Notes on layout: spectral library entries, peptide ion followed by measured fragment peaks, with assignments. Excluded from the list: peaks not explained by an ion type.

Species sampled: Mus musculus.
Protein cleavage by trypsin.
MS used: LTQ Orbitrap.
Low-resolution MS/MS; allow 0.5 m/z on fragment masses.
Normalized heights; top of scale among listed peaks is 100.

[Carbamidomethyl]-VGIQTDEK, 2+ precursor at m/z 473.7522
147.07,"13" "y1"
214.17,"45" "b2"
276.24,"26" "y2"
327.34,"20" "b3"
391.32,"9" "y3"
455.27,"83" "b4"
492.32,"30" "y4"
620.34,"78" "y5"
671.42,"39" "b6"
733.45,"100" "y6"
790.48,"93" "y7"
How sure: 0.85

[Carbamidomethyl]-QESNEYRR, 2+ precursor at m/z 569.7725
175.12,"6" "y1"
412.99,"53" "y6^2"
494.58,"21" "y3"
495.50,"7" "y3+i"
516.50,"7" "b4"
560.84,"100" "parent-H2O^2"
628.28,"10" "b5-NH3"
807.58,"12" "y6-NH3"
947.52,"9" "b7-NH3"
953.62,"12" "y7"
954.65,"6" "y7+i"
964.43,"14" "b7"
965.48,"8" "b7+i"
How sure: 0.85